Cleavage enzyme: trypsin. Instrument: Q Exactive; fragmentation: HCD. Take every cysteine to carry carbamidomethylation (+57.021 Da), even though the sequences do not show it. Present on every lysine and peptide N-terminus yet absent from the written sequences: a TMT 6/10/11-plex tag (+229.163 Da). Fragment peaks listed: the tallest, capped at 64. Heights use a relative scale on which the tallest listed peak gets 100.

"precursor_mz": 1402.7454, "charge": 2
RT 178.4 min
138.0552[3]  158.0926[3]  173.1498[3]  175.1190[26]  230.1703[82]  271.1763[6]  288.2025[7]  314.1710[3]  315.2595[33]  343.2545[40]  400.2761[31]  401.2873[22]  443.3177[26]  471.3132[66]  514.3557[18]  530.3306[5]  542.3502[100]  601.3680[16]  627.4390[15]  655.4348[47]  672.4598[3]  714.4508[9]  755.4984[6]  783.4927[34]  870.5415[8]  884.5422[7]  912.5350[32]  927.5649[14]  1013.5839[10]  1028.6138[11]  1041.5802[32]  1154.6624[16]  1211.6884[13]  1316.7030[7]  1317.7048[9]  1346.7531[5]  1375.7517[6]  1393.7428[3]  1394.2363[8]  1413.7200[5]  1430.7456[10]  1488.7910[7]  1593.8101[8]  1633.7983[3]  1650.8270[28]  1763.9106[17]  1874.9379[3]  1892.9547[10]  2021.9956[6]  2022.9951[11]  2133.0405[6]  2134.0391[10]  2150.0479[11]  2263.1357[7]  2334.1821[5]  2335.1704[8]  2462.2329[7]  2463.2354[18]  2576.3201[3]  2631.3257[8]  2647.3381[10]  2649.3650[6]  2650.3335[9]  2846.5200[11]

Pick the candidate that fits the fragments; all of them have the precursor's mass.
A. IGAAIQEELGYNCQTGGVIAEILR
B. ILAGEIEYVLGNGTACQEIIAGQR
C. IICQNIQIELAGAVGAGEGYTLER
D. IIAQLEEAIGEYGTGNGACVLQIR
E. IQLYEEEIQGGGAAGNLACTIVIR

Best fit: A
Ion types: b and y; matched: 31 for A, 3 for B, 3 for C, 6 for D and 7 for E.

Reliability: firm, 99%
Fragment assignments:
mz,ion
158.0926,y1-NH3
175.1190,y1
230.1703,cleaved tag
271.1763,y2-NH3
288.2025,y2
314.1710,internal-IAE
315.2595,a1
343.2545,b1
400.2761,b2
401.2873,y3
443.3177,a3
471.3132,b3
514.3557,a4
530.3306,y4
542.3502,b4
601.3680,y5
627.4390,a5
655.4348,b5
714.4508,y6
755.4984,a6
783.4927,b6
870.5415,y8
884.5422,a7
912.5350,b7
927.5649,y9
1013.5839,a8
1028.6138,y10
1041.5802,b8
1154.6624,b9
1211.6884,b10
1316.7030,y12
1317.7048,y12 isotope
1393.7428,precursor-H2O^2+
1394.2363,precursor-NH3^2+
1413.7200,y13-NH3
1430.7456,y13
1488.7910,b12
1593.8101,y14
1633.7983,y15-NH3
1650.8270,y15
1763.9106,y16
1874.9379,y17-H2O
1892.9547,y17
2021.9956,y18
2022.9951,y18 isotope
2133.0405,y19-NH3
2134.0391,y19-NH3 isotope
2150.0479,y19
2263.1357,y20
2334.1821,y21
2335.1704,y21 isotope
2462.2329,y23
2463.2354,y23 isotope